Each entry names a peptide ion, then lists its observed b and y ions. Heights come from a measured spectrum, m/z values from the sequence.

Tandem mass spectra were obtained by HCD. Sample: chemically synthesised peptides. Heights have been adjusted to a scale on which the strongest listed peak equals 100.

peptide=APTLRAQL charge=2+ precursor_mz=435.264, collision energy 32
701.430 (I=100) (y6); 399.745 (I=38) (y7(2+)); 600.383 (I=34) (y5); 798.483 (I=17) (y7); 487.299 (I=12) (y4); 169.097 (I=11) (b2)
132.102 (I=6) (y1); 539.330 (I=4) (b5); 738.426 (I=3) (b7); 270.145 (I=2) (b3); 610.367 (I=2) (b6)

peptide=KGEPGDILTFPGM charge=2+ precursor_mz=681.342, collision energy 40
304.133 (I=100) (y3); 584.267 (I=13) (b6); 697.352 (I=12) (b7); 207.080 (I=9) (y2); 315.166 (I=9) (b3); 150.058 (I=6) (y1)
451.201 (I=6) (y4); 810.436 (I=6) (b8); 911.483 (I=6) (b9); 1058.552 (I=5) (b10); 186.124 (I=2) (b2); 469.241 (I=1) (b5)

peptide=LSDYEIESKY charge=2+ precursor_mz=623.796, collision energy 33
397.208 (I=100) (y3); 201.123 (I=74) (b2); 526.251 (I=69) (y4); 1133.500 (I=64) (y9); 316.150 (I=63) (b3); 310.176 (I=61) (y2)
639.335 (I=60) (y5); 1046.468 (I=46) (y8); 768.377 (I=39) (y6); 608.256 (I=36) (b5); 931.441 (I=34) (y7); 182.081 (I=27) (y1)
479.214 (I=7) (b4); 721.340 (I=3) (b6); 466.224 (I=2) (y7(2+)); 850.383 (I=1) (b7)

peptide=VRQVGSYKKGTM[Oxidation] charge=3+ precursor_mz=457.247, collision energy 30
602.844 (I=100) (b11(2+)); 627.357 (I=100) (b6); 166.053 (I=88) (y1); 384.235 (I=88) (b3); 580.312 (I=88) (y5); 540.325 (I=75) (b5)
452.217 (I=62) (y4); 372.191 (I=50) (y6(2+)); 552.320 (I=50) (b10(2+)); 415.707 (I=38) (y7(2+)); 483.304 (I=38) (b4); 523.809 (I=38) (b9(2+))
743.376 (I=38) (y6); 790.421 (I=38) (b7); 830.408 (I=25) (y7); 887.429 (I=25) (y8); 918.516 (I=25) (b8); 256.177 (I=12) (b2)
314.182 (I=12) (b6(2+)); 444.218 (I=12) (y8(2+)); 635.832 (I=12) (y11(2+))

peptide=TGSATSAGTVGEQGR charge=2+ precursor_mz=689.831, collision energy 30
803.401 (I=100) (y8); 961.470 (I=88) (y10); 1062.517 (I=64) (y11); 874.438 (I=62) (y9); 546.263 (I=44) (y5); 645.331 (I=24) (y6)
746.379 (I=23) (y7); 246.108 (I=20) (b3); 159.076 (I=15) (b2); 317.146 (I=15) (b4); 1133.555 (I=12) (y12); 360.199 (I=11) (y3)
418.193 (I=10) (b5); 489.242 (I=4) (y4); 505.225 (I=4) (b6); 576.262 (I=4) (b7); 175.119 (I=3) (y1); 232.140 (I=3) (y2)
1220.587 (I=3) (y13)

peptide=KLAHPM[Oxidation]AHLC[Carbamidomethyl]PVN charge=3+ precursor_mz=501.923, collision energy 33
133.061 (I=100) (y1); 588.294 (I=63) (b10(2+)); 451.737 (I=29) (b8(2+)); 508.279 (I=27) (b9(2+)); 383.207 (I=24) (b7(2+)); 450.282 (I=17) (b4)
329.182 (I=9) (y3); 636.821 (I=5) (b11(2+)); 686.355 (I=4) (b12(2+)); 232.129 (I=3) (y2); 902.466 (I=3) (b8); 242.186 (I=2) (b2)
313.223 (I=2) (b3); 765.408 (I=2) (b7); 1015.551 (I=2) (b9); 1175.581 (I=2) (b10); 225.645 (I=1) (b4(2+))

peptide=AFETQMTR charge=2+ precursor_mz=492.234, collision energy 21
219.113 (I=100) (b2); 765.356 (I=98) (y6); 636.313 (I=60) (y5); 456.716 (I=26) (y7(2+)); 407.207 (I=21) (y3); 535.266 (I=21) (y4)
348.155 (I=20) (b3); 276.167 (I=15) (y2); 383.182 (I=10) (y6(2+)); 175.119 (I=7) (y1); 449.203 (I=7) (b4); 577.262 (I=3) (b5)
708.302 (I=2) (b6); 912.424 (I=2) (y7); 268.136 (I=1) (y4(2+)); 318.660 (I=1) (y5(2+))

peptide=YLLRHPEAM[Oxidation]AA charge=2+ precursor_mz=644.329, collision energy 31
564.287 (I=100) (b9(2+)); 490.769 (I=93) (b8(2+)); 683.399 (I=84) (b5); 455.251 (I=53) (b7(2+)); 546.340 (I=39) (b4); 909.494 (I=35) (b7)
599.805 (I=24) (b10(2+)); 605.260 (I=22) (y6); 980.531 (I=22) (b8); 277.155 (I=16) (b2); 1011.504 (I=13) (y9); 308.127 (I=12) (y3)
161.092 (I=7) (y2); 742.319 (I=6) (y7); 506.256 (I=5) (y9(2+)); 780.452 (I=5) (b6); 898.420 (I=5) (y8); 379.165 (I=4) (y4)
562.798 (I=3) (y10(2+))

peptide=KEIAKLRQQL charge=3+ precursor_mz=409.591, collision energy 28
549.835 (I=100) (y9(2+)); 657.404 (I=44) (y5); 485.314 (I=41) (y8(2+)); 428.772 (I=37) (y7(2+)); 544.320 (I=34) (y4); 484.306 (I=26) (b8(2+))
548.335 (I=26) (b9(2+)); 856.536 (I=25) (y7); 132.102 (I=21) (y1); 393.253 (I=15) (y6(2+)); 442.266 (I=15) (b4); 785.499 (I=14) (y6)
371.229 (I=10) (b3); 570.361 (I=5) (b5); 258.145 (I=4) (b2); 260.160 (I=2) (y2)

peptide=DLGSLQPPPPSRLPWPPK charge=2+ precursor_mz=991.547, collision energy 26
684.893 (I=100) (y12(2+)); 1368.779 (I=73) (y12); 341.218 (I=31) (y3); 1641.875 (I=30) (b15); 1271.726 (I=17) (y11); 636.367 (I=13) (y11(2+))
934.033 (I=11) (y17(2+)); 614.314 (I=9) (b6); 486.256 (I=8) (b5); 373.172 (I=7) (b4); 1174.673 (I=7) (y10); 1358.743 (I=7) (b13)
587.840 (I=6) (y10(2+)); 869.967 (I=6) (b16(2+)); 877.491 (I=5) (y16(2+)); 1496.837 (I=5) (y13); 711.367 (I=4) (b7); 244.166 (I=3) (y2)
286.140 (I=3) (b3); 624.350 (I=3) (y5); 748.922 (I=3) (y13(2+)); 1077.620 (I=3) (y9); 147.113 (I=2) (y1); 229.118 (I=2) (b2)